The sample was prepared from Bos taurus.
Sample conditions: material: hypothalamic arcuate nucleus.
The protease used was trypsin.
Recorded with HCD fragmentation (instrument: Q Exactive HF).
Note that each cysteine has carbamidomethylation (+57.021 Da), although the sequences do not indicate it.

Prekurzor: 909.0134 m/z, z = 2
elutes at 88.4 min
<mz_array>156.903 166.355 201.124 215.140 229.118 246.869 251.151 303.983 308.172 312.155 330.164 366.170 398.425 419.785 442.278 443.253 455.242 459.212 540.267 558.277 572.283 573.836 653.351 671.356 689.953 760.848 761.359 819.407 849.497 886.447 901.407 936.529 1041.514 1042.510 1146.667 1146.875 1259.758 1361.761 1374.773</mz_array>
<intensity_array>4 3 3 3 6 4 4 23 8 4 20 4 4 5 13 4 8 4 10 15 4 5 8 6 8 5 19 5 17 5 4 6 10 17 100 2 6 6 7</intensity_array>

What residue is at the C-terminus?
It is arginine (R).

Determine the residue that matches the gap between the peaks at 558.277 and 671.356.
The spacing comes out at 113.079. That corresponds to leucine or isoleucine (L/I), residue mass 113.084.

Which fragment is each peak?
442.28,y4
849.50,y8
936.53,y9
1146.67,y11
573.84,y11^2+
1259.76,y12
1374.77,y13
229.12,b2
330.16,b3
443.25,b4
558.28,b5
671.36,b6
312.16,b3-18
540.27,b5-18
653.35,b6-18
201.12,a2
215.14,int TL
459.21,int ETLD

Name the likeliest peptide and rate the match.
VETLDIPLSPNPVPVAR
P(correct): 0.99

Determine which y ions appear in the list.
y4, y8, y9, y11, y12 and y13.

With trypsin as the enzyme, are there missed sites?
It has none.

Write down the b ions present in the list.
b2, b3, b4, b5 and b6.

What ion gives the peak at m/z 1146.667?
m/z 1146.667 represents y11, namely the last 11 residues (PLSPNPVPVAR), charge 1+.